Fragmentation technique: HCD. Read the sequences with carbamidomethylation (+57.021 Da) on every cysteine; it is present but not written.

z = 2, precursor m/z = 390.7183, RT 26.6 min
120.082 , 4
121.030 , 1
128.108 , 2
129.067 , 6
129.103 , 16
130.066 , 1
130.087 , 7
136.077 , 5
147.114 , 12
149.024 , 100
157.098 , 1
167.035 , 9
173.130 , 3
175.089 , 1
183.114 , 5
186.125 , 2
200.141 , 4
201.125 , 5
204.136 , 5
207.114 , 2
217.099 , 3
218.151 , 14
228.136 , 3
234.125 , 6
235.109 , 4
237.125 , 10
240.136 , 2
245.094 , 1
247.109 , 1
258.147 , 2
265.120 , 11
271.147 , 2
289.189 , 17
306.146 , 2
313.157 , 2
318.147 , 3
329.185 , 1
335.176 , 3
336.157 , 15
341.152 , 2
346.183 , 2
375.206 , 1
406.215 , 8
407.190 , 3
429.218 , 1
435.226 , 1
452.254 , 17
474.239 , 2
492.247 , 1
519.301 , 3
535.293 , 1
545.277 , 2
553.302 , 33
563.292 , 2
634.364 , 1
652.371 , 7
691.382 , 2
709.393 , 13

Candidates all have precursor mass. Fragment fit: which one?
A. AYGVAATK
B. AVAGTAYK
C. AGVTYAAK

Best fit: C

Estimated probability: 0.99
Peaks accounted for:
  129.067 b2
  129.103 y1-H2O
  130.087 y1-NH3
  136.077 Y immonium
  147.114 y1
  200.141 a3
  201.125 y2-NH3
  218.151 y2
  228.136 b3
  240.136 internal GVT-H2O
  258.147 internal GVT
  289.189 y3
  306.146 internal YAA
  318.147 internal TYA-H2O
  329.185 b4
  336.157 internal TYA
  435.226 y4-NH3
  452.254 y4
  474.239 b5-H2O
  492.247 b5
  535.293 y5-H2O
  545.277 b6-H2O
  553.302 y5
  563.292 b6
  634.364 y6-H2O
  652.371 y6
  691.382 y7-H2O
  709.393 y7